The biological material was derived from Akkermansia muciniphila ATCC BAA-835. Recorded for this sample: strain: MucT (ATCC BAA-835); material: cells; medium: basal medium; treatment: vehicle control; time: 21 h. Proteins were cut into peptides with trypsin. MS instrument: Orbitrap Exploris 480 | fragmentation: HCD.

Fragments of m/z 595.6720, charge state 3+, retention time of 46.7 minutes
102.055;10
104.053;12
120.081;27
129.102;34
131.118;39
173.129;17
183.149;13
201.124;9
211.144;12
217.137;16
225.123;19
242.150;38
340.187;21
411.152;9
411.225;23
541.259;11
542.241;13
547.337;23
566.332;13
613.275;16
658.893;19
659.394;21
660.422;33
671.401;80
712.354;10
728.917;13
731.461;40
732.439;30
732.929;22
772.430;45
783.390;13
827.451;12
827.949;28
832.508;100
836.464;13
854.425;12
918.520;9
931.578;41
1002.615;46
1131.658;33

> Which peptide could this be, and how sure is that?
{"IQSDPLEAVTAIMRLK": "99%"}

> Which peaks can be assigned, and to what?
547.34 y4 | 660.42 y5 | 731.46 y6 | 832.51 y7 | 931.58 y8 | 1002.62 y9 | 1131.66 y10 | 566.33 y10^2 | 671.40 y12^2 | 728.92 y13^2 | 772.43 y14^2 | 836.46 y15^2 | 242.15 b2 | 541.26 b5 | 783.39 b7 | 854.43 b8 | 129.10 y1-H2O | 827.45 y15-H2O^2 | 827.95 y15-NH3^2 | 225.12 b2-NH3 | 173.13 internal-VT-CO | 183.15 internal-PL-CO | 201.12 internal-VT | 211.14 internal-PL | 340.19 internal-PLE | 411.23 internal-PLEA | 102.06 imm. E | 104.05 imm. M